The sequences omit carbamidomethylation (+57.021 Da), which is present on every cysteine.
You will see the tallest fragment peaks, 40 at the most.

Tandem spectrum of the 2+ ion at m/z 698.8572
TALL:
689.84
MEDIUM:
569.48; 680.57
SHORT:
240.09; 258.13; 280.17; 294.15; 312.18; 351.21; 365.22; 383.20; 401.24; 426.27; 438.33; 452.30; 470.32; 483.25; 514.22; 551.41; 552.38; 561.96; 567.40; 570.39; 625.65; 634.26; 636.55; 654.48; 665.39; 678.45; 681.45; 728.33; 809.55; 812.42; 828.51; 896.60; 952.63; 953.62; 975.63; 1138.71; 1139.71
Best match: EQWGSLEEFK[+8.0142]K[+8.0142] (prob. 99%)
Calculated monoisotopic mass: 1395.7005 Da
Share of listed intensity explained: 52%
Stretches of unproven order: L6-E7, F9-K11
Fragment ions: b3-H2O = 426.27, y3 = 438.33, b4-H2O = 483.25, y4 = 567.40, y10 2+ = 634.26, p-H2O 2+ = 689.84, y6 = 809.55, b7-H2O = 812.42, y7 = 896.60, y8 = 953.62, y9 = 1139.71

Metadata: The sample was taken from Staphylococcus aureus subsp. aureus str. Newman. Experimental condition: strain: Newman; material: cells; medium: chemically defined medium without methionine; treatment: methionine addition after methionine deprivation; dose: 10 mM methionine. Proteolysis: trypsin. Low-resolution MS/MS; allow 0.5 m/z on fragment masses.